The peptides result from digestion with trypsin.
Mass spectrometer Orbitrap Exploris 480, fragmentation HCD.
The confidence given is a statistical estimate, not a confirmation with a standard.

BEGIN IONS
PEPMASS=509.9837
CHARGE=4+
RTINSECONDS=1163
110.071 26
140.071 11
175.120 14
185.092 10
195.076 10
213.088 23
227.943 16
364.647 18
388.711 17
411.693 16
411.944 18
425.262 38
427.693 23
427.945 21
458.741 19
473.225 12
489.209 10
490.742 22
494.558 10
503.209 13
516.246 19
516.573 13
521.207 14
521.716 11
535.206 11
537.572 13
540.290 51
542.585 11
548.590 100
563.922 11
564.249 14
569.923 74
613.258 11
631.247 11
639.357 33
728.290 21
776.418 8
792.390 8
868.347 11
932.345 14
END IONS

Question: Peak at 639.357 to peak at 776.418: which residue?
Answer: Measured gap 137.061 versus residue mass 137.059: a match to histidine (H).

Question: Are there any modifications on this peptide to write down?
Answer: Yes. Present: deamidation on N9 and oxidation on M11.

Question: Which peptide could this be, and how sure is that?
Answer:
1) ETVPEDRDN(deam)GM(ox)HVDHLR (confidence 0.90)

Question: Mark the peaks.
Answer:
- immonium H, 110.071
- y1, 175.120
- b2-H2O, 213.088
- y6++, 388.711
- y3, 425.262
- y14++++, 427.693
- y14++++ isotope, 427.945
- y8-CH4SO++, 458.741
- y8++, 490.742
- y12+++, 494.558
- y13+++, 537.572
- y4, 540.290
- y14+++, 569.923
- internal PEDRD, 613.258
- y5, 639.357
- internal PEDRDN(deam), 728.290
- y6, 776.418